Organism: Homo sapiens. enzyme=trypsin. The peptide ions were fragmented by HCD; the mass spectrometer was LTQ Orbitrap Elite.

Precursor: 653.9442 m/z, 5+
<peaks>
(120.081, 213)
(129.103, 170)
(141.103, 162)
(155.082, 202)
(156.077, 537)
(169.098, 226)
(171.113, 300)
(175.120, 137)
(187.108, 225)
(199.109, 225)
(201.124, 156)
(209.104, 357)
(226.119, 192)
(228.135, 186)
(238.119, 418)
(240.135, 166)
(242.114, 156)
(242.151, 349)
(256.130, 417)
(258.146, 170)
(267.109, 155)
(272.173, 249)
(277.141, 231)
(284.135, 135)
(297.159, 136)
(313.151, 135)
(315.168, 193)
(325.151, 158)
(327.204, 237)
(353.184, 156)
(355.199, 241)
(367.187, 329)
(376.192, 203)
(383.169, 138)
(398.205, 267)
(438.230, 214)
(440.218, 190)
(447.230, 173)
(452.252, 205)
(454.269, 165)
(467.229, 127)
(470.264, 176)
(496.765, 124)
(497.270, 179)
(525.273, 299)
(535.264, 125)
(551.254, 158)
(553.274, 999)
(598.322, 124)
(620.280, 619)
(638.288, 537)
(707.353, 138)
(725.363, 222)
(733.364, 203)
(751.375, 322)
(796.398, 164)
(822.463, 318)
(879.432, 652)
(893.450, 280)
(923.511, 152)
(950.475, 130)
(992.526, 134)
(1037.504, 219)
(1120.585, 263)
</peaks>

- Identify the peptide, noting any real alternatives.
  AHSSPASLQLGAVSPGTLTPTGVVSGPAATPTAQH (prob. 0.99)

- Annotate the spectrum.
  553.274	y5
879.432	b9
620.280	b7-H2O
156.077	y1
638.288	b7
238.119	int. SPA-H2O
256.130	int. SPA
209.104	b2
242.151	int. LQ
367.187	b8-H2O++
751.375	b8
171.113	int. LG
525.273	b11++
893.450	y9
398.205	int. PTAQ
1120.585	b12
355.199	int. AVSP
277.141	y5++
169.098	int. PA
199.109	int. TP
187.108	int. VS
725.363	y7
1037.504	y11
438.230	y9-H2O++
733.364	b8-H2O
376.192	b8++
155.082	int. PG
315.168	int. GAVS
226.119	int. GPA
440.218	b9++
228.135	int. GAV
497.270	int. PASLQ
470.264	int. PGTLT
447.230	y9++
258.146	int. AVS
240.135	int. PAA
454.269	int. PTGVV
796.398	y8
141.103	int. PA-CO
551.254	b6
201.124	int. SL
242.114	int. SPG
267.109	y2-NH3
383.169	b4
707.353	y7-H2O
297.159	int. GPAA
284.135	y2
313.151	int. SGPA
992.526	b10
950.475	y10
467.229	y10-NH3++
535.264	y5-H2O
496.765	b10++